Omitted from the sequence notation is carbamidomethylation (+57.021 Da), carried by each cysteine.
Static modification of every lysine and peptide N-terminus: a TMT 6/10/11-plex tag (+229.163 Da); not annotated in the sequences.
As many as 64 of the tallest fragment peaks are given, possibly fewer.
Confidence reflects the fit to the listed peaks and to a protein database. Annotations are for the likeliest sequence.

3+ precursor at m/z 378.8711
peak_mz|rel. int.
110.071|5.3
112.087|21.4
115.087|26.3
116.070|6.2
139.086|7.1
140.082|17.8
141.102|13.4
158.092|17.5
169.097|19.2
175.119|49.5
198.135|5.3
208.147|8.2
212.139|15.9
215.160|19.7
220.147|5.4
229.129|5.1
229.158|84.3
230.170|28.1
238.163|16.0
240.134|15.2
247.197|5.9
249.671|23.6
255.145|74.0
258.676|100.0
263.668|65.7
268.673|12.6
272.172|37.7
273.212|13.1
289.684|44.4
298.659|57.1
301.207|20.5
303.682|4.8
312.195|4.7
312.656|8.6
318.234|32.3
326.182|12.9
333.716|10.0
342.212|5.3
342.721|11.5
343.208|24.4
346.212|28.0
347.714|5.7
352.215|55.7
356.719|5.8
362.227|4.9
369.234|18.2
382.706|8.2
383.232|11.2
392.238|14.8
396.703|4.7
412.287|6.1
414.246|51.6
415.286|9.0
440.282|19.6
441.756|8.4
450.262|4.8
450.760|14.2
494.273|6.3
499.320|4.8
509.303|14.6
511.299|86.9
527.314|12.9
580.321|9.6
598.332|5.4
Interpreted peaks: 175.119 is y1, 272.172 is y2, 343.208 is y3, 414.246 is y4, 511.299 is y5, 301.207 is b1, 229.158 is b2^2+, 312.656 is b3^2+, 396.703 is b5^2+, 158.092 is y1-NH3, 255.145 is y2-NH3, 326.182 is y3-NH3, 494.273 is y5-NH3, 580.321 is y6-H3PO4, 440.282 is b2-NH3, 263.668 is b3-H3PO4^2+, 312.195 is b4-H3PO4^2+, 347.714 is b5-H3PO4^2+, 383.232 is b6-H3PO4^2+, 273.212 is a1, 346.212 is precursor-H3PO4^3+, 141.102 is internal PA-CO, 169.097 is internal PA, 240.134 is internal PAA, 112.087 is immonium R-NH3, 230.170 is intact tag
Putative peptide: ARS(+79.97)PAAPR
Conf.: confident, 99%
Theoretical neutral mass: 1133.5909 Da
Taxon: Homo sapiens
Precursor neutral mass: 1133.591 Da

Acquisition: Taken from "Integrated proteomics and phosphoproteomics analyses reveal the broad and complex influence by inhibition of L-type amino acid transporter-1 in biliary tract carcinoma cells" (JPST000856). Origin (species): Homo sapiens. Sample details: strain: HuCCT1; material: biliary tract cancer cells; extract: IMAC phosphopeptide enrichment. Proteolysis was carried out with trypsin. The spectra were recorded on Q Exactive.